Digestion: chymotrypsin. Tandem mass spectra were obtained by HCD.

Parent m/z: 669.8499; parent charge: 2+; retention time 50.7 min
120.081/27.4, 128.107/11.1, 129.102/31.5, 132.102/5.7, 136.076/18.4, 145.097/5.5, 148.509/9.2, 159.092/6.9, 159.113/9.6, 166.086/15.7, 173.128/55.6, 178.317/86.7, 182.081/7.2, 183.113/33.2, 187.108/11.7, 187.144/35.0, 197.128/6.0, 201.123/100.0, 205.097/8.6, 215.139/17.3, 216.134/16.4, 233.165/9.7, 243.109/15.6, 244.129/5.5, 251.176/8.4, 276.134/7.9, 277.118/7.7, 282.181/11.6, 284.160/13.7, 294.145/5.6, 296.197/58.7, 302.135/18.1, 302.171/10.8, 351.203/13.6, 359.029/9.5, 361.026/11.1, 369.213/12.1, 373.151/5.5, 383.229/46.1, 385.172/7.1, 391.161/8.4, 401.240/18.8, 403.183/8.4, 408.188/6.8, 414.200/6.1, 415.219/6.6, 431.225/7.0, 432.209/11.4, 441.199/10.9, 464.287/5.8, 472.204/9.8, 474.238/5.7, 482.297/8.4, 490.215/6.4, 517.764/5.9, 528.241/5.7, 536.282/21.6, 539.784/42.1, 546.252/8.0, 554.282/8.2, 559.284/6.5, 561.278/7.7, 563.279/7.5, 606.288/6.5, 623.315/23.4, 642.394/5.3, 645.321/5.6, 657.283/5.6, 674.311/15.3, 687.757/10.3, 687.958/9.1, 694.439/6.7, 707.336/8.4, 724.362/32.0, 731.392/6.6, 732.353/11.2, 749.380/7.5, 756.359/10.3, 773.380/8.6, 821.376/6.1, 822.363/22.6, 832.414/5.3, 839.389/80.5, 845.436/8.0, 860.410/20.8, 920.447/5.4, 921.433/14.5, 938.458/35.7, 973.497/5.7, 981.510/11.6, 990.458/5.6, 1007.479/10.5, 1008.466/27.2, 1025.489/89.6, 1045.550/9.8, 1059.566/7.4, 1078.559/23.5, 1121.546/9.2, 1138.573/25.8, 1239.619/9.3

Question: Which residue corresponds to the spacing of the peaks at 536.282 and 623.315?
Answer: The spacing of 87.033 matches serine (S), whose residue mass is 87.032.

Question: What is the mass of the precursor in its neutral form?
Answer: 1337.685 Da, from (m/z − 1.00728) × 2.

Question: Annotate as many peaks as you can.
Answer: y1 +F at 166.086 | y2 +Q at 294.145 | y3 +N at 408.188 | y4 +K at 536.282 | y5 +S at 623.315 | y6 +T at 724.362 | y7 +D at 839.389 | y8 +V at 938.458 | y9 +S at 1025.489 | y10 +I at 1138.573 | y11 +T at 1239.619 | b2 +VT at 201.123 | b4 +IS at 401.240 | b10 at 1045.550 | y2-18 at 276.134 | y2-17 at 277.118 | y3-17 at 391.161 | y5-17 at 606.288 | y6-17 at 707.336 | y7-18 at 821.376 | y7-17 at 822.363 | y8-18 at 920.447 | y8-17 at 921.433 | y9-18 at 1007.479 | y9-17 at 1008.466 | y10-17 at 1121.546 | y10-17^2+ at 561.278 | b2-18 at 183.113 | b3-18 at 296.197 | b4-18 at 383.229 | b5-18 at 482.297 | a2 at 173.128 | SV-28 internal at 159.113 | SV internal at 187.108 | TI-28 internal at 187.144 | TI-18 internal at 197.128 | TI internal at 215.139 | SK internal at 216.134 | NQ internal at 243.109 | TIS-18 internal at 284.160 | SVD internal at 302.135 | TIS internal at 302.171 | SVDT internal at 403.183 | ISVD internal at 415.219 | TSKN internal at 431.225 | DTSK internal at 432.209 | immonium F at 120.081

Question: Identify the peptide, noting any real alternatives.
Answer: {"VTISVDTSKNQF": "confident, 99%"}

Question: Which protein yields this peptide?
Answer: Immunoglobulin heavy variable 4-31 (IGHV4-31, P0DP07), residues 88 to 99 (other genes whose proteins hold it: 6).

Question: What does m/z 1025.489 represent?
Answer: m/z 1025.489 is due to y9, that is, the last 9 residues (SVDTSKNQF), charge 1+.

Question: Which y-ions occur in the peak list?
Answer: y1, y2, y3, y4, y5, y6, y7, y8, y9, y10 and y11.